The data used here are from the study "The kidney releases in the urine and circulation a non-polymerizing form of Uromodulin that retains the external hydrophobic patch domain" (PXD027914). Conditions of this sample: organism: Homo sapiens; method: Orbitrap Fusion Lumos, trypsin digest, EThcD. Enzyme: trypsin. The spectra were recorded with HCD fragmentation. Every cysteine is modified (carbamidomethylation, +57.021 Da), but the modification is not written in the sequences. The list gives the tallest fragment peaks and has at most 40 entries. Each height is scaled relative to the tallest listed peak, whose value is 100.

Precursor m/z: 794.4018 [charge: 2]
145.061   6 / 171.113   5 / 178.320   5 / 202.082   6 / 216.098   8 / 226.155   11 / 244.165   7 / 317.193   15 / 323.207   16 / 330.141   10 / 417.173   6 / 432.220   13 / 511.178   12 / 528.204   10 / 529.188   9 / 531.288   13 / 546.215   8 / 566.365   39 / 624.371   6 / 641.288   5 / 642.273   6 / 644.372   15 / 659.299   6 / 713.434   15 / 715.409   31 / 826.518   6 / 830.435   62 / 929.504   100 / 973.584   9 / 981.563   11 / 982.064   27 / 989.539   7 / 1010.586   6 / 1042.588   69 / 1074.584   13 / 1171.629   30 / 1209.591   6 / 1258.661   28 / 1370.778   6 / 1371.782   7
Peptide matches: {"SGANSEIVDALVDAAR": "99%"}
Elemental formula: C65H110N20O26
Precursor mass error: -0.6 ppm
Bond coverage: 12 of 15
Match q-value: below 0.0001
Neutral mass: 1586.789 Da
Labelled peaks: y3 at 317.193 | y4 at 432.220 | y5 at 531.288 | y6 at 644.372 | y7 at 715.409 | y8 at 830.435 | y9 at 929.504 | y10 at 1042.588 | y11 at 1171.629 | y12 at 1258.661 | b2 at 145.061 | b3 at 216.098 | b4 at 330.141 | b5 at 417.173 | b6 at 546.215 | b7 at 659.299 | b6-18 at 528.204 | b6-17 at 529.188 | b7-18 at 641.288 | b7-17 at 642.273 | internal NS at 202.082
Apparently also in the isolation window: IPKPSTPPGSSCPPGNILGGPSVFIFPPKPK, charge 4, m/z 793.43; its peaks: y2 at 244.165 | y5 at 566.365 | b6 at 624.371 | y6 at 713.434 | y7 at 826.518 | y8 at 973.584 | b12 at 1209.591 | y13 at 1370.778